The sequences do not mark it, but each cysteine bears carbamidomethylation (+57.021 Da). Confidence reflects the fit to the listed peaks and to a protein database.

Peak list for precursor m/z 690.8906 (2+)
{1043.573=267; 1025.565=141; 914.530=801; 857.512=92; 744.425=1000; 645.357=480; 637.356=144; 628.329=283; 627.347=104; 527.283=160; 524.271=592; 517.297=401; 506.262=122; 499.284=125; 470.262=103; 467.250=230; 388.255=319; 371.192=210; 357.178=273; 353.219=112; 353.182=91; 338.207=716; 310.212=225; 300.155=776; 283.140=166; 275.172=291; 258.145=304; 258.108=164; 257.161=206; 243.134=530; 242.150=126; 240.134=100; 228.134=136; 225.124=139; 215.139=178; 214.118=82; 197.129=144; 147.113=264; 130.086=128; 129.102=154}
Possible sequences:
#1 [Gln->pyro-Glu]-QLLEGLVQELQK, 0.99
Mods: cyclisation to pyroglutamate on the N-terminus; Monoisotopic mass: 1379.7660 Da; Mass error: +0.4 ppm; Explained intensity: 94%; Bonds covered: 10 of 11; Observed mass: 1379.767 Da
Annotation:
{1043.573=267 "y_9"; 1025.565=141 "y_9-H2O"; 914.530=801 "y_8"; 857.512=92 "y_7"; 744.425=1000 "y_6"; 645.357=480 "y_5"; 637.356=144 "b_6"; 628.329=283 "y_5-NH3"; 627.347=104 "y_5-H2O"; 527.283=160 "none"; 524.271=592 "b_5"; 517.297=401 "y_4"; 506.262=122 "b_5-H2O"; 499.284=125 "y_4-H2O"; 470.262=103 "int. LVQE"; 467.250=230 "b_4"; 388.255=319 "y_3"; 371.192=210 "int. QEL"; 357.178=273 "int. VQE"; 353.219=112 "none"; 353.182=91 "int. QEL-H2O"; 338.207=716 "b_3"; 310.212=225 "a_3"; 300.155=776 "int. LEG"; 283.140=166 "none"; 275.172=291 "y_2"; 258.145=304 "y_2-NH3"; 258.108=164 "int. QE"; 257.161=206 "y_2-H2O"; 243.134=530 "int. LE"; 242.150=126 "int. LQ"; 240.134=100 "none"; 228.134=136 "int. VQ"; 225.124=139 "b_2"; 215.139=178 "int. LE-CO"; 214.118=82 "none"; 197.129=144 "a_2"; 147.113=264 "y_1"; 130.086=128 "y_1-NH3"; 129.102=154 "y_1-H2O"}

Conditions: Sample origin: Homo sapiens. Recorded for this sample: clinical group: histologically normal; time: adult; material: monocytes; extract: basic reversed-phase peptide fractionation; method: basic reversed-phase fractionation, LTQ Orbitrap Elite; fraction: 16. Fragmentation mode: HCD.